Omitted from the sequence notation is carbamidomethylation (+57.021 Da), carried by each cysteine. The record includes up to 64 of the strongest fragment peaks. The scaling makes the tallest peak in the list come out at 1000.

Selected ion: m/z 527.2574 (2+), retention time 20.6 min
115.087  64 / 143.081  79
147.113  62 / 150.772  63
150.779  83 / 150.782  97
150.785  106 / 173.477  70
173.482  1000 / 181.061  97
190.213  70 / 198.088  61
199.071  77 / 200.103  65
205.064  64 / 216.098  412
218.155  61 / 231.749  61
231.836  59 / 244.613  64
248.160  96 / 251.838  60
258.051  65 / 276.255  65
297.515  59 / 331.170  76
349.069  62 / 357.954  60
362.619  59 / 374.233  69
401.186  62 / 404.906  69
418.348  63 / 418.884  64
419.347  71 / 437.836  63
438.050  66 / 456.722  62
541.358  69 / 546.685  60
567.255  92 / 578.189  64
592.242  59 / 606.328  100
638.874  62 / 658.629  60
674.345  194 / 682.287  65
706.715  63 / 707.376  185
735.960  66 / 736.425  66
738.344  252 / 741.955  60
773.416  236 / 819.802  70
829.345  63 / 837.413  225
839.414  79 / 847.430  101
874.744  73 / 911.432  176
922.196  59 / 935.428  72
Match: AAGM[Oxidation]TCVVTK, 0.90
Molecular formula: C42H76N12O15S2
Monoisotopic mass: 1052.4995 Da
Bonds covered: 6 of 9
Measured neutral mass: 1052.500 Da
Residues whose order the peaks leave open: C6-V8
Interpreted peaks:
115.087: a2
143.081: b2
147.113: y1
200.103: b3
248.160: y2
606.328: y5
707.376: y6
847.430: y8-CH4SO
911.432: y8

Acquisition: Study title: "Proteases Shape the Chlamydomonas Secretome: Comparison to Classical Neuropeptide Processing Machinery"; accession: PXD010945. Species sampled: Chlamydomonas reinhardtii. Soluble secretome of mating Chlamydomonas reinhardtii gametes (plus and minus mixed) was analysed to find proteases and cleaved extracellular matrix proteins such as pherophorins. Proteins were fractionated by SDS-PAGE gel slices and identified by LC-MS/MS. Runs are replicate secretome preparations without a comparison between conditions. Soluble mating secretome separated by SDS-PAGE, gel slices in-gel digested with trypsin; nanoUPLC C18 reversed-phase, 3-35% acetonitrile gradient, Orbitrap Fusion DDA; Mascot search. Sample details: material: soluble secretome of mating gametes; extract: SDS-PAGE gel slice, tryptic digest. Proteolysis was carried out with trypsin. How were the spectra acquired? On Orbitrap Fusion, using HCD.